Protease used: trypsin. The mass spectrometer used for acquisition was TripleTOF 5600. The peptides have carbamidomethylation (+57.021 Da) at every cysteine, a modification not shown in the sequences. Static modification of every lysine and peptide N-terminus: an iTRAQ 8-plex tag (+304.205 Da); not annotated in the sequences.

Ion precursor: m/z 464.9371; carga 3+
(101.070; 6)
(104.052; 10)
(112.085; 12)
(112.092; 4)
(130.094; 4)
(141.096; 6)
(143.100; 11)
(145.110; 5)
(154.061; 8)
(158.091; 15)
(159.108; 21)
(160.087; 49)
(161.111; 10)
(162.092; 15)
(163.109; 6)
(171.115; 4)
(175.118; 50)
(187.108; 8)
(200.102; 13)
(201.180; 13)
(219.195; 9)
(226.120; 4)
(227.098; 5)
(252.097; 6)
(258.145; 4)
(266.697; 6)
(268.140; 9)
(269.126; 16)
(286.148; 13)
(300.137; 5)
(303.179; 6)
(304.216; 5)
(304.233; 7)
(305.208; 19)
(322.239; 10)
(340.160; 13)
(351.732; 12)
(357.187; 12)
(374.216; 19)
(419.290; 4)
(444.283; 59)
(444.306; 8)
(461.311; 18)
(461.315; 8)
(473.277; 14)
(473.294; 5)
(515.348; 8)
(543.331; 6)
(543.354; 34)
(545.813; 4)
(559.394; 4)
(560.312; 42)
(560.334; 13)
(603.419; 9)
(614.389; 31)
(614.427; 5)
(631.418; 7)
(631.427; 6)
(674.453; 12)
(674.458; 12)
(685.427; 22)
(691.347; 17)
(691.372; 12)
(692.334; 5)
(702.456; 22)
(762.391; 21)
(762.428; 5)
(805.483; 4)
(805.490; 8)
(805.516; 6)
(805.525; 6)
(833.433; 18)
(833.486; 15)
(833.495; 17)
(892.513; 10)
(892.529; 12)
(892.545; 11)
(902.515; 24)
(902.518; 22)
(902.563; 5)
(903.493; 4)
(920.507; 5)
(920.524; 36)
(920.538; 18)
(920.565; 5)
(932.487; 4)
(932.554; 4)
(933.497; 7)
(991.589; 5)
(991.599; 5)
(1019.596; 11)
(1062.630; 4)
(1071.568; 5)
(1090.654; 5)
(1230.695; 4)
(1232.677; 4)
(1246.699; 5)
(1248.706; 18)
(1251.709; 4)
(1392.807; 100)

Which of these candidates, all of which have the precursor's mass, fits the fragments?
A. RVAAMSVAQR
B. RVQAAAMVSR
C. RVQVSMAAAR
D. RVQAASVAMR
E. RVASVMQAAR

A
Matched b and y ions per candidate: 18 for A, 4 for B, 4 for C, 4 for D and 6 for E.

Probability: 99%
Peak annotations:
1392.807	prec
175.118	y1
560.312	y5
920.524	b6
543.354	b2-NH3
614.389	b3-NH3
685.427	b4-NH3
702.456	b4
902.518	b6-H2O
762.391	y7
374.216	y3
833.433	y8
833.495	b5
691.347	y6
158.091	y1-NH3
473.277	y4
286.148	y2-NH3
351.732	b4 2+
892.529	a6
674.458	a4
112.085	R-NH3 immonium
357.187	y3-NH3
1019.596	b7
104.052	M immonium
603.419	a3
461.315	b1
631.418	b3
101.070	Q immonium
303.179	y2
991.599	a7
1090.654	b8
258.145	SVA internal
903.493	b6-NH3
932.487	y9
545.813	b8 2+
1062.630	a8